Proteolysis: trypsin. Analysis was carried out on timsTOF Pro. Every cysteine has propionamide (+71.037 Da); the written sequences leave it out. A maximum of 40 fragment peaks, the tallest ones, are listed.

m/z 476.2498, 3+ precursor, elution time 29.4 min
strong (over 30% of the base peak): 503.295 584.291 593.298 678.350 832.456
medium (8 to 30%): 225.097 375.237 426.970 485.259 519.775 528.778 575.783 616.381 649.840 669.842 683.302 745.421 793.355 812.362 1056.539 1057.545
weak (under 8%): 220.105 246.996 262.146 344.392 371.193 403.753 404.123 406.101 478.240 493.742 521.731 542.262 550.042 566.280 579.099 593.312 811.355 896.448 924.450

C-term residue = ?
Arginine, R.

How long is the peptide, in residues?
It has 13 residues.

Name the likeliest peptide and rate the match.
AGIESHSELQISR
Confidence: very strong, 99%

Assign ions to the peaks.
225.097	SH internal
371.193	b(4)
375.237	y(3)
485.259	y(8)^2
503.295	y(4)
519.775	y(9)-18^2
528.778	y(9)^2
584.291	y(10)-18^2
593.298	y(10)^2
616.381	y(5)
649.840	y(11)^2
669.842	y(12)-17^2
678.350	y(12)^2
745.421	y(6)
793.355	b(8)-18
811.355	b(8)
832.456	y(7)
896.448	a(9)
924.450	b(9)
1056.539	y(9)

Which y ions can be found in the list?
y3, y4, y5, y6, y7, y8, y9, y10, y11 and y12.

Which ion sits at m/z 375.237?
m/z 375.237 corresponds to y(3), i.e. the last 3 residues (ISR), charge 1+.

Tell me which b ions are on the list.
b4, b8 and b9.

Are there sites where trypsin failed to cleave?
No site was missed.